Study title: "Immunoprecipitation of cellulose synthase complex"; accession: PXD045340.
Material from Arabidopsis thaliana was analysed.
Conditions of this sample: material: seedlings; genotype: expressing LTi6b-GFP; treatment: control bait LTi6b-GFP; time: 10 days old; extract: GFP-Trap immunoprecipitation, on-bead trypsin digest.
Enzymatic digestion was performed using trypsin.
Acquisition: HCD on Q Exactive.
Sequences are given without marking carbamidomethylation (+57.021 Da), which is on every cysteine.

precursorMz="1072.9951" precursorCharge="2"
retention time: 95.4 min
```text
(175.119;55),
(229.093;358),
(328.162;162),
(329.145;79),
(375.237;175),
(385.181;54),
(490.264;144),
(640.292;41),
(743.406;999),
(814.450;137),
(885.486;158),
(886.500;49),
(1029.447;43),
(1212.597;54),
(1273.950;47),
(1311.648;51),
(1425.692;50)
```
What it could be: {"[Carbamyl]-GQVGGDVNVEM[Oxidation]DAAPGVDLSR": "40%"}
Measured neutral mass: 2143.976 Da
Matched peaks: 175.119 y1; 375.237 y3; 490.264 y4; 743.406 y7; 814.450 y8; 885.486 y9; 229.093 b2; 328.162 b3; 385.181 b4; 1311.648 y13-CH4SO; 1425.692 y14-CH4SO; 329.145 int. DVN